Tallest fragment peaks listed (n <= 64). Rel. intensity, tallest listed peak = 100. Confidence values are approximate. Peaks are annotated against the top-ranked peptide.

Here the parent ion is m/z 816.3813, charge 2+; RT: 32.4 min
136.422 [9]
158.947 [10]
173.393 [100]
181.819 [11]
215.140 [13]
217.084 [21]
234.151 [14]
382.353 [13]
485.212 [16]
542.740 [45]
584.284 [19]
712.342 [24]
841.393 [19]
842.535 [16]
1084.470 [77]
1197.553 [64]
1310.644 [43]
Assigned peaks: 215.140 (internal LT); 217.084 (internal TD); 485.212 (b4); 542.740 (b11++); 584.284 (b5); 712.342 (b7); 841.393 (b8); 1084.470 (b11); 1197.553 (b12); 1310.644 (b13)
Peptide matches:
- FAHEVGAEGADLLTDS: strong
PTMs: none | Theoretical neutral mass: 1630.7475 Da | Matched intensity: 66% | Measured neutral mass: 1630.748 Da | Cleavage: one end was not made by the enzyme | Stretches of unproven order: F1-E4, G6-A7, G9-D11, T14-S16

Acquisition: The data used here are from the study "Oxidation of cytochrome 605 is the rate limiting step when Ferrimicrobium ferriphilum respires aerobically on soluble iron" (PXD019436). Derived from Ferrimicrobium acidiphilum DSM 19497. Sample conditions: run type: fraction series; strain: DSM 19497; material: cells; fraction: basic reverse phase fraction 05. Proteins were subjected to digestion with trypsin. The fragmentation method was HCD, and the measurements were made on Orbitrap Fusion.